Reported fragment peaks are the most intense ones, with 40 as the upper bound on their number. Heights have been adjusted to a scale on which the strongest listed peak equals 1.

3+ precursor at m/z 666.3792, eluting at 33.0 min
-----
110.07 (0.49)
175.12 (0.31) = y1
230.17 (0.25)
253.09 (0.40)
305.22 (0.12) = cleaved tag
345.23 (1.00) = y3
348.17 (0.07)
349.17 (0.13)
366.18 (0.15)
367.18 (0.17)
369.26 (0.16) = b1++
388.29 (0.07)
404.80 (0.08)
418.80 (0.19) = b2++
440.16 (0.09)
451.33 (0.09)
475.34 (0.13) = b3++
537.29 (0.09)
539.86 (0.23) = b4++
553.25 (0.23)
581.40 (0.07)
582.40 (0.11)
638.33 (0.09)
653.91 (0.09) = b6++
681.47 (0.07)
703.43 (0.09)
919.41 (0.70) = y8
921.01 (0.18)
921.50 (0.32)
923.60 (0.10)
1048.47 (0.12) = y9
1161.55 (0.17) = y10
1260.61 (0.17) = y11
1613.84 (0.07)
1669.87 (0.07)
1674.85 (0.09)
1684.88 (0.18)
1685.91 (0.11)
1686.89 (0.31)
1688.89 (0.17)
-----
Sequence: [TMTpro]-K[TMTpro]VIEPMAC[Carbamidomethyl]DGLR
How sure: 99%
Alternative assignments: none
Chemical formula: C74[13C]14H151N19[15N]4O24S2; Calculated monoisotopic mass: 1996.1095 Da; Precursor error: +3.1 ppm; Intensity explained: 44%; Backbone bonds with an ion: 7 of 11; Source protein: Plasma membrane calcium-transporting ATPase 2 (Atp2b2, Q9R0K7); Protein positions: 614-625; Organism: Mus musculus; Stretches of unproven order: P5-M6, A7-D9, G10-L11

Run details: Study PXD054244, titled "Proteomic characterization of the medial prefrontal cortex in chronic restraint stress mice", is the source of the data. Source species: Mus musculus. Sample details: material: medial prefrontal cortex. Peptides were produced with trypsin as the protease. Mass spectrometer: Orbitrap Fusion Lumos.